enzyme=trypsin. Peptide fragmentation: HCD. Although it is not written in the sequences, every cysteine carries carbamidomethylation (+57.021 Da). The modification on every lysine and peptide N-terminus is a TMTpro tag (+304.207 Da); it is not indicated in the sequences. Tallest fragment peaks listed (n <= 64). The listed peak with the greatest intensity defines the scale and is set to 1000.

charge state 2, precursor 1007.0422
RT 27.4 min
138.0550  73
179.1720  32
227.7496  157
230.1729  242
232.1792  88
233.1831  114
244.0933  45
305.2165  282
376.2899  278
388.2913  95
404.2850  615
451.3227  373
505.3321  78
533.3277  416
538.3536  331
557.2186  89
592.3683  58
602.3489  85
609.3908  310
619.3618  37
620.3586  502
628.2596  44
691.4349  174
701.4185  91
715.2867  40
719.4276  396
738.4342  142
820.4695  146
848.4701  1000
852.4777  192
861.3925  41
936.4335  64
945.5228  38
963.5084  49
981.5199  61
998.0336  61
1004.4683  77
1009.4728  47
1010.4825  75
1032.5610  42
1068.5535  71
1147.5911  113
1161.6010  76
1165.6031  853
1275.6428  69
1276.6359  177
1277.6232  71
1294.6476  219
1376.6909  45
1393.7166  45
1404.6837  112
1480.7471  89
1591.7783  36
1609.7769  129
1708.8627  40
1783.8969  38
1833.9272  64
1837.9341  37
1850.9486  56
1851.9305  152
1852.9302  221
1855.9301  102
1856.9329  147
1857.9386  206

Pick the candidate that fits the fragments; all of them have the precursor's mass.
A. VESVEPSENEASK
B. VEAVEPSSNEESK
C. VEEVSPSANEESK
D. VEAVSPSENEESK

Choice A, VESVEPSENEASK. The b and y ion matches total 21 for A, 6 for B, 12 for C and 6 for D.

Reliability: confident
Ions assigned: 244.0933 is int. EN, 305.2165 is tag ion, 376.2899 is a1, 404.2850 is b1, 451.3227 is y1, 505.3321 is a2, 533.3277 is b2, 538.3536 is y2, 557.2186 is int. PSENE, 592.3683 is a3, 602.3489 is b3-18, 609.3908 is y3, 620.3586 is b3, 628.2596 is int. PSENEA, 691.4349 is a4, 701.4185 is b4-18, 719.4276 is b4, 738.4342 is y4, 848.4701 is b5, 852.4777 is y5, 945.5228 is b6, 963.5084 is y6-18, 981.5199 is y6, 998.0336 is parent-18^2, 1032.5610 is b7, 1068.5535 is y7, 1147.5911 is y8-18, 1161.6010 is b8, 1165.6031 is y8, 1275.6428 is b9, 1276.6359 is y9-18, 1277.6232 is y9-17, 1294.6476 is y9, 1376.6909 is y10-17, 1393.7166 is y10, 1404.6837 is b10, 1480.7471 is y11, 1591.7783 is y12-18